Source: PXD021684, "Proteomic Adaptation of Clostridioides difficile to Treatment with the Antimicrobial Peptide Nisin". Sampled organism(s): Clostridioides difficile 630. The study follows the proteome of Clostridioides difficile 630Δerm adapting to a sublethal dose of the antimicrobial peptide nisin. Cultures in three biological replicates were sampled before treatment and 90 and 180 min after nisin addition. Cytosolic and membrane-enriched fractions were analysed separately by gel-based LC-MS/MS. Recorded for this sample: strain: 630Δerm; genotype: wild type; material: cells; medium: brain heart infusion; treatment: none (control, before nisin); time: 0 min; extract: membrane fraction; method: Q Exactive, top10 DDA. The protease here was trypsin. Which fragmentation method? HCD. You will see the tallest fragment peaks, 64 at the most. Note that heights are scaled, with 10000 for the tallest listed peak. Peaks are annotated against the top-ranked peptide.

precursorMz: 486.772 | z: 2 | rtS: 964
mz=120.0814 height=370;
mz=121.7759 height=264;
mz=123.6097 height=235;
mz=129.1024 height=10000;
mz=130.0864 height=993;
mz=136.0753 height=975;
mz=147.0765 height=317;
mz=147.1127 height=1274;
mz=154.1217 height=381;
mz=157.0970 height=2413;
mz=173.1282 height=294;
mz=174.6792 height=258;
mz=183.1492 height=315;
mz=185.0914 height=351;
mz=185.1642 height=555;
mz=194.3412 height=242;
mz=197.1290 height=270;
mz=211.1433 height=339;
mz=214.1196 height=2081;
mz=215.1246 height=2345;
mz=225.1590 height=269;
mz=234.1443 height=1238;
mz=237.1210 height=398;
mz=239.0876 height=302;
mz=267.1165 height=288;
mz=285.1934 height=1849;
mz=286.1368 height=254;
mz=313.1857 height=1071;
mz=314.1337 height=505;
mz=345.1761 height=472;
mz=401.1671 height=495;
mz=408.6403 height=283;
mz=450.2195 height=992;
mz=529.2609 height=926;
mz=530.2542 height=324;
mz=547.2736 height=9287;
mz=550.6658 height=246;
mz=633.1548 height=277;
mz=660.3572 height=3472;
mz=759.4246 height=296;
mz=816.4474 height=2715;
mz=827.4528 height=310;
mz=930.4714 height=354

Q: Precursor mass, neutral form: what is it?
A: 971.529 Da, from (m/z − 1.00728) × 2.

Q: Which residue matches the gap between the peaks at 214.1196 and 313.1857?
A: The gap amounts to 99.0661; the matching residue is valine (V) at residue mass 99.0684.

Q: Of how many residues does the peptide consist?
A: Residue count: 10.

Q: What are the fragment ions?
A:
- y1 +K, 147.1127
- y2 +S, 234.1443
- y4 +SE, 450.2195
- y5 +P, 547.2736
- y6 +I, 660.3572
- y7 +V, 759.4246
- y8 +G, 816.4474
- b2 +GV, 157.0970
- b3 +G, 214.1196
- b4 +V, 313.1857
- y1-NH3, 130.0864
- y3-H2O, 345.1761
- y5-H2O, 529.2609
- a2, 129.1024
- a4, 285.1934
- internal-IP-CO, 183.1492
- internal-PS, 185.0914
- internal-IP, 211.1433
- internal-PSE, 314.1337
- internal-PSES, 401.1671

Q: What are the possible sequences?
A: GVGVIPSESK
Estimated probability: 99%

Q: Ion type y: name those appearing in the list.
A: y1, y2, y4, y5, y6, y7 and y8.

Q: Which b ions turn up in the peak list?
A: b2, b3 and b4.

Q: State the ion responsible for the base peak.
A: For m/z 129.1024, the assignment is a2: the first 2 residues (GV), charge 1+, minus CO.

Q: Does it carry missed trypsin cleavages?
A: None present.